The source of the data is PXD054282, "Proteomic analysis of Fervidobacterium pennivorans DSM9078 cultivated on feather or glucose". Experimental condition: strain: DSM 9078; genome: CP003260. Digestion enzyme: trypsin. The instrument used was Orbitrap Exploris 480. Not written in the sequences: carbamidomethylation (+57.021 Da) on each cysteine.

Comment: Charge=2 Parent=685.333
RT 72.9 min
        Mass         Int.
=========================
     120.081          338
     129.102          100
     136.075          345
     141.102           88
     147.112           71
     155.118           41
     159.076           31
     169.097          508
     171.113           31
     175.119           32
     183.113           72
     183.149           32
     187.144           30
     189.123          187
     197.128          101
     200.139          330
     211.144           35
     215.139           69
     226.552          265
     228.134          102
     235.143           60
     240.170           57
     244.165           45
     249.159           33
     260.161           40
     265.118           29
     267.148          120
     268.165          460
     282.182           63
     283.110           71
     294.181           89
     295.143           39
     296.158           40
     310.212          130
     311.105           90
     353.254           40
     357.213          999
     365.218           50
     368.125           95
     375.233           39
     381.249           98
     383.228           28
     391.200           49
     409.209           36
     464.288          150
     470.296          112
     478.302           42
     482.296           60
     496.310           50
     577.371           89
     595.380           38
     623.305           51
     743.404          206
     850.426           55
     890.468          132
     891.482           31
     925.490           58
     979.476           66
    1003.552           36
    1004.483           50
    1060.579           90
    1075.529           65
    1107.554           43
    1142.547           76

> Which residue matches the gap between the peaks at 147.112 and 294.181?
Spacing 147.069 -> phenylalanine (F), residue mass 147.068.

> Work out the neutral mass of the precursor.
The value is 1368.651 Da, the product of (m/z − 1.00728) and 2.

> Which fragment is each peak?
[(147.112, "y1 +K"), (294.181, "y2 +F"), (409.209, "y3 +D"), (623.305, "y5 +DV"), (850.426, "y7 +NI"), (979.476, "y8 +E"), (1142.547, "y9 +Y"), (228.134, "b2 +NL"), (391.200, "b3 +Y"), (129.102, "y1-H2O"), (200.139, "a2"), (120.081, "immonium F"), (136.075, "immonium Y")]

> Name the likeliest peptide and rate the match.
NLYENIDVDFK
Assignment confidence: 0.99
Could also be: none in contention

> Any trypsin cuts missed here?
No, none.

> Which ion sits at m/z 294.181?
What appears at m/z 294.181 is y2, namely the last 2 residues (FK), charge 1+.

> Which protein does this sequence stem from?
Rad50/SbcC-type AAA domain-containing protein (Ferpe_1043, H9UCA7), residues 639 to 649.

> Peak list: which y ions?
y1, y2, y3, y5, y7, y8 and y9.